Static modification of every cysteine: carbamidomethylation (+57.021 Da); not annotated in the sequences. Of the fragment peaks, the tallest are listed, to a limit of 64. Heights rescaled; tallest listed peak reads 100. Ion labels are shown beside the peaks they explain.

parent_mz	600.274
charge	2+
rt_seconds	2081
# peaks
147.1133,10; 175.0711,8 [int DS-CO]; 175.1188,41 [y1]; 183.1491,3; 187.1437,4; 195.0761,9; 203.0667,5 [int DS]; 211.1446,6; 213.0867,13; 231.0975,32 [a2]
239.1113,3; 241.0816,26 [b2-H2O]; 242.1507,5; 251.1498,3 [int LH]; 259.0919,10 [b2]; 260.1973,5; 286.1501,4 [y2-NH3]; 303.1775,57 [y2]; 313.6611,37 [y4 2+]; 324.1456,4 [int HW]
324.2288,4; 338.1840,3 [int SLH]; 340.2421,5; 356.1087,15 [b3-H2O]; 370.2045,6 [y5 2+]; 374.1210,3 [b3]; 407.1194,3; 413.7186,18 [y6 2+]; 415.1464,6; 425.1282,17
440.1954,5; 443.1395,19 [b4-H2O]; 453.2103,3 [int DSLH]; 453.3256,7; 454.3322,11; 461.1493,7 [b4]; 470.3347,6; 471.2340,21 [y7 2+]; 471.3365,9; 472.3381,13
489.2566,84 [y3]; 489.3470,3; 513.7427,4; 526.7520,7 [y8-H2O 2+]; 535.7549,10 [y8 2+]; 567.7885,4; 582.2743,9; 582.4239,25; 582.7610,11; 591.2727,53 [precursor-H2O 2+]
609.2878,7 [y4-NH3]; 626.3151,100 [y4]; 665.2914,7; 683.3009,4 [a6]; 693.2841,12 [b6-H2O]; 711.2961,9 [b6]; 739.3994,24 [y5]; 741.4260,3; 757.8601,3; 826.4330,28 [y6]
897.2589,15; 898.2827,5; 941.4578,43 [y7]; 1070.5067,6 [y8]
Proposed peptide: EEDSLHWQR
Est. probability: 99%
Theoretical neutral mass: 1198.5367 Da | Intensity explained: 75% | Bond coverage: 8 of 8 | Protein match: Pregnancy zone protein (Pzp, Q61838) | Residues: 1189-1197 | Residues the ladder does not order: none

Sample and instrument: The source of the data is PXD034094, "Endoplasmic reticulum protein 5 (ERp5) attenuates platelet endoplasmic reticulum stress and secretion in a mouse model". The biological source of the sample is Mus musculus. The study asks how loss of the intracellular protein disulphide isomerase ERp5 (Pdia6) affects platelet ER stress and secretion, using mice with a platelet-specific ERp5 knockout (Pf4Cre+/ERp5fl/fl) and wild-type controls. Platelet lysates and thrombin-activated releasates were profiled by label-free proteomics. Digest: trypsin. Tandem mass spectra were obtained on Q Exactive HF by means of HCD fragmentation.